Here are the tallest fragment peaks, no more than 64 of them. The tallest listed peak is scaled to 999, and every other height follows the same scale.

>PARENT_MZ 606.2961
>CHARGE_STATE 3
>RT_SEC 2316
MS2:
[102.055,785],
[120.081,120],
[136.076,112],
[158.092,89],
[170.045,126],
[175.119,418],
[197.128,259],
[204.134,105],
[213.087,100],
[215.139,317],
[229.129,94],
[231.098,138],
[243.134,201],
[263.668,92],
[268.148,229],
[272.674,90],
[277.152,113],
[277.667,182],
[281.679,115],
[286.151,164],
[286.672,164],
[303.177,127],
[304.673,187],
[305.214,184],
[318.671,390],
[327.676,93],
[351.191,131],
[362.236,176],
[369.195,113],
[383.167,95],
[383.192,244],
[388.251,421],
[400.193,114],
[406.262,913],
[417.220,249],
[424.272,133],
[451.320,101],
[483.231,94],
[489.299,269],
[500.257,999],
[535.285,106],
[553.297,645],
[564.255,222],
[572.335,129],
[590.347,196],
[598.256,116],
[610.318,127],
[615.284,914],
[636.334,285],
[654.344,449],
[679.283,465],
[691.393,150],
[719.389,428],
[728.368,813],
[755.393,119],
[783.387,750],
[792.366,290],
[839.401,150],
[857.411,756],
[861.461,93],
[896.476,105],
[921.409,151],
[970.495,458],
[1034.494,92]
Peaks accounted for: 500.257 -> y4-64 | 615.284 -> y5-64 | 406.262 -> b1 | 728.368 -> y6-64 | 102.055 -> imm E | 857.411 -> y7-64 | 783.387 -> b4 | 553.297 -> b2 | 679.283 -> y5 | 970.495 -> y8-64 | 654.344 -> b3 | 719.389 -> b4-64 | 175.119 -> y1 | 792.366 -> y6 | 636.334 -> b3-18 | 489.299 -> b2-64 | 417.220 -> y3 | 564.255 -> y4 | 590.347 -> b3-64 | 305.214 -> whole tag | 286.151 -> y2-17 | 921.409 -> y7 | 303.177 -> y2 | 755.393 -> a4 | 400.193 -> y3-17 | 535.285 -> b2-18 | 896.476 -> b5 | 1034.494 -> y8 | 158.092 -> y1-17
Candidate: (+304.21)-TM(+15.99)TELEIDM(+15.99)NQR, 99%
Elemental formula: C67[13C]7H126N18[15N]2O28S2
Calculated mass: 1815.8667 Da
Matched intensity: 68%
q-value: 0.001
Neutral mass: 1815.866 Da
Order taken from the database: none

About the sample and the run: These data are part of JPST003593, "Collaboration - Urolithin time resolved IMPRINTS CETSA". The biological source of the sample is Homo sapiens. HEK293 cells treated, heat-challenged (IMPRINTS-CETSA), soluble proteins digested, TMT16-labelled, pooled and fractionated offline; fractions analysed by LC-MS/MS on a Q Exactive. Sample conditions: strain: HEK293; material: cells; fraction: 2. The enzyme used for digestion was trypsin. The fragmentation method was HCD, and the measurements were made on Q Exactive.